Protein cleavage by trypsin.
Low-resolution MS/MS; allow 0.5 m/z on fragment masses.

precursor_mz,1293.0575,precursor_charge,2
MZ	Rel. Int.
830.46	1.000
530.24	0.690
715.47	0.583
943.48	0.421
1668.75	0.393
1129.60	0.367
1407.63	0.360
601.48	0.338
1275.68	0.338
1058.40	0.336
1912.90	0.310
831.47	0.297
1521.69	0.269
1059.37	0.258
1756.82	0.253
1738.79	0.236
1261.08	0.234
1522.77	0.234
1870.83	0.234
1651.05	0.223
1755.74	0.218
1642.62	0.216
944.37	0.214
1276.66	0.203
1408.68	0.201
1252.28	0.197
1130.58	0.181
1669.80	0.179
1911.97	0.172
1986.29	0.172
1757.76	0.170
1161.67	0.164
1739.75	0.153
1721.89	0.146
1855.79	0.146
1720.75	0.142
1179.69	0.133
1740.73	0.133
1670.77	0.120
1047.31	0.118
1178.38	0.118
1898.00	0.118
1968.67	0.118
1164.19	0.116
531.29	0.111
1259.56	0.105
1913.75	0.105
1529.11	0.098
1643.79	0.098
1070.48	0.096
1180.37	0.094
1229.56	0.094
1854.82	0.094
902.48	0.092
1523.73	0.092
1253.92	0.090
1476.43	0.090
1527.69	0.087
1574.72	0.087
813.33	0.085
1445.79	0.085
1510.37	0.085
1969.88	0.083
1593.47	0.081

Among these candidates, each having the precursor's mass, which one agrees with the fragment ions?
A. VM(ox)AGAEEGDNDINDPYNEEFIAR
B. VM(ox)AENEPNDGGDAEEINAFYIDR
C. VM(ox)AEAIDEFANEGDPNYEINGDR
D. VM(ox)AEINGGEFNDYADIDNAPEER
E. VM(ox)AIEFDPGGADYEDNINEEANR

Candidate D, VM(ox)AEINGGEFNDYADIDNAPEER.

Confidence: very high, 99%
Fragment ions:
y4 530.24
y4 isotope 531.29
y5 601.48
y6 715.47
y7-NH3 813.33
y7 830.46
y7 isotope 831.47
y8 943.48
y8 isotope 944.37
b10-NH3 1047.31
y9 1058.40
y9 isotope 1059.37
y10 1129.60
y10 isotope 1130.58
b11 1178.38
b12-H2O or y11-NH3 1275.68
y12 1407.63
y12 isotope 1408.68
y13 1521.69
y13 isotope 1522.77
b14 1527.69
b15 1642.62
b15 isotope 1643.79
y14 1668.75
y14 isotope 1669.80
b16-NH3 1738.79
b16-NH3 isotope 1739.75
b16 1755.74
b16 isotope 1756.82
y16 1854.82
b17 1870.83
y17 1911.97